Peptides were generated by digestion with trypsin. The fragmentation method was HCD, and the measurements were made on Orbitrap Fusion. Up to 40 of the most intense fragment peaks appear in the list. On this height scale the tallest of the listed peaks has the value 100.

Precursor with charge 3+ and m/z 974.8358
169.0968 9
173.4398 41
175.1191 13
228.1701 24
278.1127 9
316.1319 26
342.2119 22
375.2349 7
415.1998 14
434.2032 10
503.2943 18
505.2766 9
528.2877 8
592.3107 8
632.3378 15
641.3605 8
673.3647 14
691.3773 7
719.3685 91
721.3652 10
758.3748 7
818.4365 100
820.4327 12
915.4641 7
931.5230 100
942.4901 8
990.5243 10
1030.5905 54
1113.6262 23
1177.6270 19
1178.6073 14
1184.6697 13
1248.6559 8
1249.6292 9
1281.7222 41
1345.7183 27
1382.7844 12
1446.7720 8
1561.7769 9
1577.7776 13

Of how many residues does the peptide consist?
26 residues.

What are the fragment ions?
818.4365 = y_7 | 931.5230 = y_8 | 719.3685 = y_6 | 1030.5905 = y_9 | 1281.7222 = y_12-CH4SO | 1345.7183 = y_12 | 316.1319 = internal-PAM(+15.99) | 228.1701 = b_2 | 1113.6262 = y_10-CH4SO | 342.2119 = b_3 | 1177.6270 = y_10 | 503.2943 = y_4 | 632.3378 = y_5 | 415.1998 = internal-PAM(+15.99)V | 673.3647 = y_12(2+) | 175.1191 = y_1 | 1577.7776 = b_14 | 1184.6697 = y_11-CH4SO | 990.5243 = b_9 | 505.2766 = b_4 | 278.1127 = internal-NY | 1561.7769 = y_14 | 169.0968 = internal-PA | 1446.7720 = y_13 | 592.3107 = b_5 | 528.2877 = internal-PAM(+15.99)VL | 641.3605 = y_12-CH4SO(2+) | 1248.6559 = y_11 | 691.3773 = b_6 | 375.2349 = y_3

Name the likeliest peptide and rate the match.
VKNYSVEGLKNEDTPAM(+15.99)VLVSEQSIR
How sure: secure, 99%